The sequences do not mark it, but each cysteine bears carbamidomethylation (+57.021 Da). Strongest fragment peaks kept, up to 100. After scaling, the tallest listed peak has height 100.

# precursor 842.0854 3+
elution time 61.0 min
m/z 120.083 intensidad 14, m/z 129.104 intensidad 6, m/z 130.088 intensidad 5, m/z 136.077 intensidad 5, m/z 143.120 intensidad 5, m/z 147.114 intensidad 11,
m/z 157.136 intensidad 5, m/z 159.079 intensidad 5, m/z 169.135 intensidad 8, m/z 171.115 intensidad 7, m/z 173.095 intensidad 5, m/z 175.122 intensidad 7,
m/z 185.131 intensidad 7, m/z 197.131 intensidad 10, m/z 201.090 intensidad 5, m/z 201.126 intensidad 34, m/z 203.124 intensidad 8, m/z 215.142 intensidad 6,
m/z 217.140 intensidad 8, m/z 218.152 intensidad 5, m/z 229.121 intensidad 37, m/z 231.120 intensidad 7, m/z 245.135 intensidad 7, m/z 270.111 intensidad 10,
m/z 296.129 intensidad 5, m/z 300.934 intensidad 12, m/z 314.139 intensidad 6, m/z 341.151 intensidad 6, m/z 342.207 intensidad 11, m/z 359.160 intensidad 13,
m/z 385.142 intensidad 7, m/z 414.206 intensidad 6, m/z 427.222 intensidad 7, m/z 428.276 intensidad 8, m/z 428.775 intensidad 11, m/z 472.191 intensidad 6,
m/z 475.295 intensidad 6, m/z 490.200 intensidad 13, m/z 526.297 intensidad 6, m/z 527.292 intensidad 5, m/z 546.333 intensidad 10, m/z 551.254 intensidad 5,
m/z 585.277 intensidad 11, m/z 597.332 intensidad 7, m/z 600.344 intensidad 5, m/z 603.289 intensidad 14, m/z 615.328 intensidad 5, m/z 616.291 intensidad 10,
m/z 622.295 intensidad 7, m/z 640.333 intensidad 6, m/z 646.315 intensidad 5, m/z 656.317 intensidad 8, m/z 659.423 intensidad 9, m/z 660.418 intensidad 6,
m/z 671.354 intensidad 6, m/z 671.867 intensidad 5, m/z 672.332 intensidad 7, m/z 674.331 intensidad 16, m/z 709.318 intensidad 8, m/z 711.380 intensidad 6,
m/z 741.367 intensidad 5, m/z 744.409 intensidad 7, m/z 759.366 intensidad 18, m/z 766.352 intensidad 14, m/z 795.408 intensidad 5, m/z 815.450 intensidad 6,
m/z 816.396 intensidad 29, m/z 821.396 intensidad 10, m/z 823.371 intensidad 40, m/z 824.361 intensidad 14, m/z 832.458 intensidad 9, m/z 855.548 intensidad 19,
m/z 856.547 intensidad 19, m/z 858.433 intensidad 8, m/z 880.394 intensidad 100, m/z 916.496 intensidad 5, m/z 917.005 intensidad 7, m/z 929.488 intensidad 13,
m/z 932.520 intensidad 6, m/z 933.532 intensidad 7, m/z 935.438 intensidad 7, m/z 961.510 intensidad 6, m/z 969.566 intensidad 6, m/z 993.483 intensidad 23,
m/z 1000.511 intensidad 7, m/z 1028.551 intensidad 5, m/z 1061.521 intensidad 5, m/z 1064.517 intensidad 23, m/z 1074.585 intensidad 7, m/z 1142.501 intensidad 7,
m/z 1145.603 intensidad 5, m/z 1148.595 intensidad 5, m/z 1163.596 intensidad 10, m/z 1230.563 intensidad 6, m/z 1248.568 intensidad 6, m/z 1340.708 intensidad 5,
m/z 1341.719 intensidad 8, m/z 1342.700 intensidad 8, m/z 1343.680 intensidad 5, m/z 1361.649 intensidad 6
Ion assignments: {"147.11": "y1 +K", "218.15": "y2 +A", "551.25": "y5 +M(ox)DA", "622.30": "y6 +A", "709.32": "y7 +S", "766.35": "y8 +G", "823.37": "y9 +G", "880.39": "y10 +G", "993.48": "y11 +L", "1064.52": "y12 +A", "1163.60": "y13 +V", "795.41": "y17^2", "159.08": "b2 +GT", "359.16": "b4 +EA", "490.20": "b5 +M", "603.29": "b6 +L", "674.33": "b7 +A", "821.40": "b8 +F", "935.44": "b9 +N", "1248.57": "b12 +PDT", "1361.65": "b13 +I", "129.10": "y1-18", "130.09": "y1-17", "201.13": "y2-17", "816.40": "y10-64", "270.11": "b3-18", "341.15": "b4-18", "472.19": "b5-18", "585.28": "b6-18", "656.32": "b7-18", "1230.56": "b12-18", "143.12": "internal-VA-28", "157.14": "internal-LA-28", "171.12": "internal-VA", "173.10": "internal-EA-28", "185.13": "internal-LA", "197.13": "internal-TI-18", "201.09": "internal-EA", "215.14": "internal-TI", "217.14": "internal-ML-28", "245.14": "internal-ML", "296.13": "internal-PDT-18", "314.14": "internal-PDT", "427.22": "internal-PDTI", "526.30": "internal-PDTIV", "597.33": "internal-PDTIVA", "120.08": "imm. F"}
Putative peptide: GTEAMLAFNPDTIVALGGGSAM(ox)DAAK, 99%
PTMs: oxidation on M22
Molecular formula: C107H174N28O38S2
Error: +14.2 ppm
Share of listed intensity explained: 56%
From protein: Aldehyde-alcohol dehydrogenase (adhE, A0AAW9JXB7)
Residues: 538-563
Precursor neutral mass: 2523.234 Da
Order not shown by the fragments: G1-T2, E3-A4, P10-T12, M22-A24

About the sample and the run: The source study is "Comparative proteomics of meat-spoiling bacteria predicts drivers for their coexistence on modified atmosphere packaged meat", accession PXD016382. Sample conditions: material: bacterial cells; medium: meat simulation medium; time: exponential growth phase. The digest was prepared with trypsin. Fragmentation: HCD; instrument: Q Exactive HF-X.